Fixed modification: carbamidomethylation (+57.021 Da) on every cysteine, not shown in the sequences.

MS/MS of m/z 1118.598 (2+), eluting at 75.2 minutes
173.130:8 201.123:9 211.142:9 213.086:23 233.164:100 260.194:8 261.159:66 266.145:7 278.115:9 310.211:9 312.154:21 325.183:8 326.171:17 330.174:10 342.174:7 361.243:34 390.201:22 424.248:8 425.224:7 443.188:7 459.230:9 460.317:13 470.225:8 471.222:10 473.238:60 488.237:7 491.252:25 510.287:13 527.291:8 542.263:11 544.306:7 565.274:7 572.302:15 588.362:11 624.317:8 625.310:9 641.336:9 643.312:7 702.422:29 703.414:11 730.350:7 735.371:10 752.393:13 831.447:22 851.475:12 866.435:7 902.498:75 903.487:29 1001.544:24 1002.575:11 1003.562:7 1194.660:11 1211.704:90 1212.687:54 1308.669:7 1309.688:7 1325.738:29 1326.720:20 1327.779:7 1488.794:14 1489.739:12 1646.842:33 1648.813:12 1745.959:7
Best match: FIETVGTYNPLVAENQVTLK
Probability: 99%
Also possible: none
Modifications: none; Chemical formula: C102H162N24O32; Intensity explained: 65%; Backbone bonds with an ion: 15 of 19; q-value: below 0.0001; Protein's organism: Streptococcus pneumoniae
Interpreted peaks: 201.123 is internal TV, 211.142 is internal PL, 233.164 is a2, 260.194 is y2, 261.159 is b2, 278.115 is internal YN, 310.211 is internal PLV, 325.183 is internal NPL, 342.174 is internal NQV, 361.243 is y3, 390.201 is b3, 443.188 is internal AENQ, 460.317 is y4, 473.238 is b4-H2O, 491.252 is b4, 510.287 is internal PLVAE, 572.302 is b5-H2O, 588.362 is y5, 702.422 is y6, 831.447 is y7, 902.498 is y8, 1001.544 is y9, 1194.660 is y11-NH3, 1211.704 is y11, 1325.738 is y12, 1488.794 is y13, 1646.842 is y15, 1648.813 is b15, 1745.959 is y16

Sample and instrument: The sample derives from Streptococcus pneumoniae TIGR4. Sample conditions: strain: TIGR4; material: purified 70S ribosome; genotype: wild type; extract: in-gel trypsin digest, three gel slices. Proteins were subjected to digestion with trypsin. The peptides were measured on Q Exactive HF.